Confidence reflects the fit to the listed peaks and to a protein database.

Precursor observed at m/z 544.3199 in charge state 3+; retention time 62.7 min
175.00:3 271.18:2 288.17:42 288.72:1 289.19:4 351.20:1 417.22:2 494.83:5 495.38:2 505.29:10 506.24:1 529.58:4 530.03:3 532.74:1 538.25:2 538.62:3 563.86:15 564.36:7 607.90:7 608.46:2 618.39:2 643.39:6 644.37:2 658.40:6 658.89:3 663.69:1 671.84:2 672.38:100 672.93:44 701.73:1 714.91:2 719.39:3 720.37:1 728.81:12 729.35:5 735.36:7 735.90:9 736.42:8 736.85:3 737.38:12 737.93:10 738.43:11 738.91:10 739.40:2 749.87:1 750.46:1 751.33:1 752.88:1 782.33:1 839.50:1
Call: [+304.2071]-AELTIRPEEIR [0.99]
Modified residues: a TMTpro tag on the N-terminus
Elemental formula: C65[13C]7H124N18[15N]2O22
Calculated mass: 1629.9375 Da
Error: +0.3 ppm
Explained intensity: 54%
Taxon: Streptomyces formicae
Observed mass: 1629.938 Da
Order not fixed by the main ion series: A1-E2, L3-T4, I5-R6, P7-E8
Assignments: {"672.38": "b9++", "288.17": "y2+", "563.86": "y9++", "728.81": "b10++", "505.29": "b2+", "607.90": "b8++", "643.39": "y5+", "494.83": "b6++", "175.00": "y1+", "719.39": "b4+", "271.18": "y2-NH3+", "644.37": "y5+ M+1", "720.37": "b4+ M+1", "506.24": "b2+ M+1"}

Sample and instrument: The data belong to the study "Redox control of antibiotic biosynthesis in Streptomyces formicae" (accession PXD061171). Organism of origin: Streptomyces formicae. Experimental condition: material: whole-cell biomass; medium: SFM agar; time: 5 days growth. The protease used was trypsin. The measurements used Orbitrap Eclipse as the mass spectrometer and CID for fragmentation. Fragment tolerance: 0.5 m/z.